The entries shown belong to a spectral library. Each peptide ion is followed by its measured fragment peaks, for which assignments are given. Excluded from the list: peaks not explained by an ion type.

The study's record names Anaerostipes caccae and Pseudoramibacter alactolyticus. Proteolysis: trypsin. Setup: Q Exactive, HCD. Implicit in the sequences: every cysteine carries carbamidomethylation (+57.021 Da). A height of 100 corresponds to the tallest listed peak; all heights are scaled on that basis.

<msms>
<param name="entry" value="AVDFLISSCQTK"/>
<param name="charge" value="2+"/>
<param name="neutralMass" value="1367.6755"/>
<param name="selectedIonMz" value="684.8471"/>
<mz>120.081 129.103 130.087 133.043 143.118 147.113 171.113 233.165 235.108 248.161 261.159 263.103 286.140 289.097 359.194 362.171 405.213 433.209 489.269 536.251 546.291 623.282 692.300 710.315 823.398 936.482 1083.545 1198.581</mz>
<intensity>26 8 4 6 70 7 41 9 22 10 13 26 77 7 7 7 19 19 5 13 14 31 4 98 100 47 18 29</intensity>
<annotation>"imm F" "y1-H2O" "y1-NH3" "imm C(cam)" "a2" "y1" "b2" "FL-CO internal" "DF-CO internal" "y2" "FL internal" "DF internal" "b3" "CQ internal" "y3-NH3" "VDF internal" "a4" "b4" "DFLI internal" "y4" "b5" "y5" "y6-H2O" "y6" "y7" "y8" "y9" "y10"</annotation>
</msms>
Confidence in the match: confident, 99%

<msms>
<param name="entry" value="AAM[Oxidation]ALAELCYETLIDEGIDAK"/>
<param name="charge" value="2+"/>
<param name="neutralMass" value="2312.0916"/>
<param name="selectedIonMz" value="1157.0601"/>
<mz>218.151 219.078 290.117 332.163 361.152 403.203 410.243 446.246 474.239 481.282 503.283 545.279 632.326 674.323 747.353 787.407 860.441 973.529 1074.584 1203.612 1366.676 1526.705 1639.784 1768.841 1839.877 1952.944</mz>
<intensity>17 18 64 14 61 19 24 45 47 16 31 45 35 52 66 18 39 17 32 34 36 100 52 72 91 25</intensity>
<annotation>"y2" "AM[Oxidation] internal" "b3" "M[Oxidation]AL internal" "b4" "AM[Oxidation]AL internal" "b5-CH4SO" "a5" "b5" "b6-CH4SO" "y5" "b6" "y6" "b7" "y7" "b8" "y8" "y9" "y10" "y11" "y12" "y13" "y14" "y15" "y16" "y17"</annotation>
</msms>
Confidence in the match: confident, 99%

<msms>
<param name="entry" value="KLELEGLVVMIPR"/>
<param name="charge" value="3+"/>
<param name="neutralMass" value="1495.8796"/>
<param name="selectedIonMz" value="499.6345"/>
<mz>104.053 171.149 175.119 199.145 203.122 231.116 255.144 272.171 300.158 385.255 484.315 516.297 613.354 615.364 652.367 670.377 714.434 755.461 765.452 783.462 882.530</mz>
<intensity>5 11 17 5 11 7 22 36 5 29 6 100 5 92 6 31 22 9 8 56 27</intensity>
<annotation>"imm M" "VV-CO internal" "y1" "VV internal" "VM-CO internal" "VM internal" "y2-NH3" "y2" "LEG internal" "y3" "b4" "y4" "b5" "y5" "b6-H2O" "b6" "y6" "a7" "b7-H2O" "b7" "b8"</annotation>
</msms>
Confidence in the match: confident, 99%

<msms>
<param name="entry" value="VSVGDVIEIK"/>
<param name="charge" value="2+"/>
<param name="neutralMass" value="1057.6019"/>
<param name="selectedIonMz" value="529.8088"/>
<mz>84.045 84.081 86.097 102.055 129.102 130.087 147.113 159.113 169.097 187.108 215.139 243.134 260.197 268.165 272.125 343.197 371.229 385.206 389.238 502.325 601.390 716.413 773.441 872.510 959.544</mz>
<intensity>10 44 100 12 62 20 27 80 11 64 19 8 25 12 22 8 15 9 14 12 16 13 73 43 38</intensity>
<annotation>"imm E-H2O" "imm K-NH3" "imm L/I" "imm E" "y1-H2O" "y1-NH3" "y1" "a2" "b2-H2O" "b2" "IE-CO internal" "IE internal" "y2" "b3-H2O" "VGD internal" "b4" "y3-H2O" "GDVI internal" "y3" "y4" "y5" "y6" "y7" "y8" "y9"</annotation>
</msms>
Confidence in the match: confident, 99%

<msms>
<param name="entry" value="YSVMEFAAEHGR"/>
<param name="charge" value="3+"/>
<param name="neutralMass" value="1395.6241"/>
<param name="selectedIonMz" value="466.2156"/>
<mz>104.053 110.072 120.081 136.076 159.113 175.119 187.108 203.121 223.108 231.114 232.140 233.094 251.103 261.089 332.161 369.196 498.242 569.274 640.314 787.374 916.410 1047.463</mz>
<intensity>19 12 29 100 16 16 12 12 16 7 6 13 6 13 8 12 13 20 26 20 19 8</intensity>
<annotation>"imm M" "imm H" "imm F" "imm Y" "SV-CO internal" "y1" "SV internal" "VM-CO internal" "a2" "VM internal" "y2" "b2-H2O" "b2" "ME internal" "b3-H2O" "y3" "y4" "y5" "y6" "y7" "y8" "y9"</annotation>
</msms>
Confidence in the match: confident, 99%

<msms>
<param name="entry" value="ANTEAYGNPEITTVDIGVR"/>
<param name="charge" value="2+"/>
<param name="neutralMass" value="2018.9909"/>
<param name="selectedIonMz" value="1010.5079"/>
<mz>175.119 186.086 216.097 227.100 269.124 287.135 302.135 331.210 398.168 399.153 416.177 444.291 469.205 470.189 487.215 559.313 633.257 759.443 803.338 804.310 860.486 973.567 1199.663 1313.708 1370.728 1516.747 1533.798 1604.810</mz>
<intensity>4 3 3 3 4 4 6 5 7 3 6 18 7 5 6 5 3 7 3 4 18 12 100 11 42 5 22 12</intensity>
<annotation>"y1" "b2" "NT internal" "PE internal" "b3-H2O" "b3" "TEA internal" "y3" "b4-H2O" "b4-NH3" "b4" "y4" "b5-H2O" "b5-NH3" "b5" "y5" "b6-NH3" "y7" "b8-H2O" "b8-NH3" "y8" "y9" "y11" "y12" "y13" "y14-NH3" "y14" "y15"</annotation>
</msms>
Confidence in the match: confident, 99%